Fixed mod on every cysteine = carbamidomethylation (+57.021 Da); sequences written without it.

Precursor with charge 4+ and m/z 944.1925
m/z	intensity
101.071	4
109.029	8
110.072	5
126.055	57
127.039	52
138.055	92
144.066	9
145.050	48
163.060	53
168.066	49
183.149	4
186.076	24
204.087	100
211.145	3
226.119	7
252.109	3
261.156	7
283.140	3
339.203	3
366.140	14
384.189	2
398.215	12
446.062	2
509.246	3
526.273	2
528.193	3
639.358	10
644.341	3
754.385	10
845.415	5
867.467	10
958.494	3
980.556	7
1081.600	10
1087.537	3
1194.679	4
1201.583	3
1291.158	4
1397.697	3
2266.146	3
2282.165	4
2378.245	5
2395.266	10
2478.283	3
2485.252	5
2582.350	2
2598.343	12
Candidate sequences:
#1 IPQGTFSNLEN(HexNAc2Hex6)LTLLDLQHNK, 0.90
Modified residues: an N-glycan of composition HexNAc2Hex6 on N11
Formula: C158H257N31O74
Intensity explained: 65%
Backbone bonds with an ion: 16 of 20
From protein: Keratocan (KERA, A0A9L0T7N8)
Species: Equus caballus
Matched peaks:
101.071,Imm-Q
110.072,Imm-H
138.055,ox HexNAc fragment
144.066,ox HexNAc fragment
168.066,ox HexNAc-2H2O
183.149,a2
186.076,ox HexNAc-H2O
204.087,ox HexNAc
211.145,b2
226.119,PQ internal
252.109,HN internal
261.156,y2
283.140,PQG internal
339.203,b3
366.140,ox HexHexNAc
384.189,PQGT internal
398.215,y3
509.246,y4-NH3
526.273,y4
528.193,ox Hex2HexNAc
639.358,y5
644.341,b6
754.385,y6
845.415,b8
867.467,y7
958.494,b9
980.556,y8
1081.600,y9
1087.537,b10
1194.679,y10
1201.583,b11
1397.697,b13-H2O
2282.165,y20
2395.266,Y0
2598.343,Y1

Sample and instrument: This one is from Equus caballus. Sample details: material: superficial digital flexor tendon fascicles; time: foetus (6-9 months gestation). Enzymatic digestion was performed using trypsin. MS/MS acquired on Q Exactive.